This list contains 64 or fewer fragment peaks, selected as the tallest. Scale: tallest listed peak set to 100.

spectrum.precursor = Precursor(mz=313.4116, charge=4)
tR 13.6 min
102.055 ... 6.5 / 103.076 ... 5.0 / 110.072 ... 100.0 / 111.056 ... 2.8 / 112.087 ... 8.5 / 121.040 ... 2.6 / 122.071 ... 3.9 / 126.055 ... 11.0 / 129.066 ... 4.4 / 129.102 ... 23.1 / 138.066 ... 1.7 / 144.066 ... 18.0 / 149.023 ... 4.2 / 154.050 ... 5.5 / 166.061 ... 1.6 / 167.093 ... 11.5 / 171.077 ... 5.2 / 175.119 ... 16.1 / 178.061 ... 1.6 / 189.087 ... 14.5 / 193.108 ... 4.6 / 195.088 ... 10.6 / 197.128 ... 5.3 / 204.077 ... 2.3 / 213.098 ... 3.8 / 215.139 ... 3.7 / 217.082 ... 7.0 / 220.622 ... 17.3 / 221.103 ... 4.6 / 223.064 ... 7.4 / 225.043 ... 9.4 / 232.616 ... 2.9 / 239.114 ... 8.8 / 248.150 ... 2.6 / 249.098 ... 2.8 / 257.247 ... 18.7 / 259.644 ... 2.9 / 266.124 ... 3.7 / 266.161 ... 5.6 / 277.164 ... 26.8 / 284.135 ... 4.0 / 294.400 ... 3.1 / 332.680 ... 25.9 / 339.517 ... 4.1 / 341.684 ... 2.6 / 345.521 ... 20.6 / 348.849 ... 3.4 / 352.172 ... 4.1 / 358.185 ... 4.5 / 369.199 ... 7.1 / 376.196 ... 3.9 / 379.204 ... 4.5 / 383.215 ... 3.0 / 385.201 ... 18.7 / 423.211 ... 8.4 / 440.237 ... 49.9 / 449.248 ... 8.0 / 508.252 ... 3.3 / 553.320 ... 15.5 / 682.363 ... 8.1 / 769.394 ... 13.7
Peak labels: y1 175.119 | y2 369.199 | y3 440.237 | y3 2+ 220.622 | y4 553.320 | y4 2+ 277.164 | y5 682.363 | y5 2+ 341.684 | y6 769.394 | y6 2+ 385.201 | y7 2+ 449.248 | y8 3+ 345.521 | y9 3+ 379.204 | b2 217.082 | y2-NH3 352.172 | y3-NH3 423.211 | y5-H2O 2+ 332.680 | y6-H2O 2+ 376.196 | b4-H2O 2+ 232.616 | a2 189.087 | TH-H2O internal 221.103 | TH internal 239.114 | AH(cam) internal 266.124 | HK internal 266.161 | EIAH(cam) internal 508.252 | immonium E 102.055 | immonium H 110.072 | immonium R-NH3 112.087
Suggested sequence: DTHKSEIAH(cam)R (prob. 0.90)
Molecular formula: C51H83N19O18
Theoretical neutral mass: 1249.6163 Da
Matched intensity: 68%
Bonds covered: 9 of 9
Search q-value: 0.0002
Measured neutral mass: 1249.617 Da

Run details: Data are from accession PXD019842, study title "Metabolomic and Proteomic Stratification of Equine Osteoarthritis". The sample derives from Equus caballus. Experimental condition: material: synovial fluid; extract: native (no depletion). Protease for the digest: trypsin. The instrument was Q Exactive.